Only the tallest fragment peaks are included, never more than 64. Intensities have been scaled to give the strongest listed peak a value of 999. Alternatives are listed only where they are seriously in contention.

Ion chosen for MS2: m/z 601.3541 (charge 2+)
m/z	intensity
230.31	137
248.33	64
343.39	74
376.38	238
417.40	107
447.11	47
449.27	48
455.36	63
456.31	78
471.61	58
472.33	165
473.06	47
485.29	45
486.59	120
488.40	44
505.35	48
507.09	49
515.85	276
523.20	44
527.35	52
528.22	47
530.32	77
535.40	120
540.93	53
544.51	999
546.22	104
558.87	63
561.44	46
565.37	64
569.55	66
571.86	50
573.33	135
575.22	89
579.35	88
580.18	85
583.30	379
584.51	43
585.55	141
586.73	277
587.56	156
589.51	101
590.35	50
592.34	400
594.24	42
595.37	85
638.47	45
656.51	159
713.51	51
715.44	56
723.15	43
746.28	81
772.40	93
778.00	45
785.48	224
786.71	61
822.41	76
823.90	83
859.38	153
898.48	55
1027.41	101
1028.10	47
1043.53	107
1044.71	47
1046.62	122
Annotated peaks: 417.40 y3; 546.22 y4; 746.28 y6; 859.38 y7; 343.39 b1; 456.31 b2; 527.35 b3; 656.51 b4; 785.48 b5; 898.48 b6; 1027.41 b7; 638.47 b4-H2O; 592.34 parent-H2O²⁺
First choice: [+229.1629]-ILAEEIER
P(correct): 99%
PTMs: a TMT 6/10/11-plex tag on the N-terminus; Formula: C50[13C]4H93N12[15N]O17; Mass error: +1.6 ppm; Intensity explained: 23%; Cleavages seen: 7 of 7; Observed mass: 1200.694 Da

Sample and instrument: The peptides result from digestion with trypsin. Recorded with CID fragmentation (instrument: Orbitrap Fusion Lumos). MS2 resolution: low (0.5 m/z tolerance).